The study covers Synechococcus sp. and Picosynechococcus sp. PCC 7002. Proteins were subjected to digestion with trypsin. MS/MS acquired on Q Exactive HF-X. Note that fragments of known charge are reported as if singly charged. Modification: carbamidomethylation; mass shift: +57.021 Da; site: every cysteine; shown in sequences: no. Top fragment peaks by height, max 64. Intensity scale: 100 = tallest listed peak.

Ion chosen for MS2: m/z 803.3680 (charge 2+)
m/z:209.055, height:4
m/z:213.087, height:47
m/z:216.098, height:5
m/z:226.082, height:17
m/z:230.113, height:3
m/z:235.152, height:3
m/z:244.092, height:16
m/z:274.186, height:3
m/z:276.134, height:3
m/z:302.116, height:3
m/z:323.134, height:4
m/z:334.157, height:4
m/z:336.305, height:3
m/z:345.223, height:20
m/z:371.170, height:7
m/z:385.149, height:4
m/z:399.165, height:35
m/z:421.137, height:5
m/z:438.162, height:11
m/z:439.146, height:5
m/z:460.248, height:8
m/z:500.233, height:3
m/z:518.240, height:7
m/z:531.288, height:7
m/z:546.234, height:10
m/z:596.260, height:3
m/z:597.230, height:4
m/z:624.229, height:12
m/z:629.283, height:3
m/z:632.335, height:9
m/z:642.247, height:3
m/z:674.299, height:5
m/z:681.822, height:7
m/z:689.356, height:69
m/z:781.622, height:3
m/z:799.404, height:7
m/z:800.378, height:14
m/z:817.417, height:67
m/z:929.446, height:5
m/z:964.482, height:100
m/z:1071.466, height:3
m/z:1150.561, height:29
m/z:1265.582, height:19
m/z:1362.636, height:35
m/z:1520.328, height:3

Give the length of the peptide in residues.
A total of 14 residues.

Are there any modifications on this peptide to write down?
No modifications to list.

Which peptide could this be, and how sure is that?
{"ENPDWFQGTADAVR": "99%"}

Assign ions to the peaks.
y(9)+	964.482
y(7)+	689.356
y(8)+	817.417
int(PD)	213.087
int(PDW)	399.165
y(12)+	1362.636
y(10)+	1150.561
y(3)+	345.223
y(11)+	1265.582
b(2)-H2O+	226.082
b(2)+	244.092
y(8)-NH3+	800.378
b(4)-H2O+	438.162
int(PDWF)	546.234
y(6)+	632.335
y(4)+	460.248
y(12)++	681.822
y(8)-H2O+	799.404
y(5)+	531.288
b(4)-NH3+	439.146
a(2)+	216.098
b(3)-H2O+	323.134
int(GTA)	230.113
y(2)+	274.186
b(5)+	642.247
int(FQ)	276.134

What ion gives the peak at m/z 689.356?
m/z 689.356 is identified as y(7)+, representing the last 7 residues (GTADAVR), charge 1+.

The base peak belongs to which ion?
The identity of the m/z 964.482 peak is y(9)+: the last 9 residues (FQGTADAVR), charge 1+.